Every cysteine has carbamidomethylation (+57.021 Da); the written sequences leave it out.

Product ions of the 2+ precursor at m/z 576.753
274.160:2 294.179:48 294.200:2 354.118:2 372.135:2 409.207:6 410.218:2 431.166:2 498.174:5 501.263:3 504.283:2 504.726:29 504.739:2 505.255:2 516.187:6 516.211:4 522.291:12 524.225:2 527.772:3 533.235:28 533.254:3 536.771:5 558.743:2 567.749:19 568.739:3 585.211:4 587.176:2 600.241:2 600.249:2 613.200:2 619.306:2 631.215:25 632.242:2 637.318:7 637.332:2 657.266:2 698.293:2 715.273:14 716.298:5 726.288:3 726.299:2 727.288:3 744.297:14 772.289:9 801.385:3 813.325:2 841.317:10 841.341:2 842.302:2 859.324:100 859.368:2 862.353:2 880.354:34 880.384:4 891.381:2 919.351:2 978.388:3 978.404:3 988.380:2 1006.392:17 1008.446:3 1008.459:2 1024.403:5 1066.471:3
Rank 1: SGKY(ph)DLDFK (confidence 99%)
Modified residues: phosphorylation on Y4
Theoretical neutral mass: 1151.4900 Da
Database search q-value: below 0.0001
From protein: Alpha-enolase (ENO1, P06733)
Residues: 254-262
Precursor neutral mass: 1151.491 Da
Peaks accounted for:
294.179 y2
372.135 internal KY(ph)
409.207 y3
498.174 b4-H2O
504.283 y4-H2O
504.726 y7(2+)
516.187 b4
522.291 y4
524.225 y8-H2O(2+)
527.772 p-H3PO4(2+)
533.235 y8(2+)
567.749 p-H2O(2+)
587.176 internal Y(ph)DLD
600.241 internal KY(ph)DL
613.200 b5-H2O
619.306 y5-H2O
631.215 b5
637.318 y5
716.298 a6
726.288 b6-H2O
744.297 b6
841.317 b7-H2O
842.302 b7-NH3
859.324 b7
862.353 y6-H2O
880.354 y6
988.380 b8-H2O
1006.392 b8
1008.446 y7

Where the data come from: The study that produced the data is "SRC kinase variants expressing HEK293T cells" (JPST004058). Species sampled: Homo sapiens. Sample details: strain: HEK293T; material: cell lysate; extract: TiO2 phosphopeptide enrichment. Proteolytic enzyme: trypsin.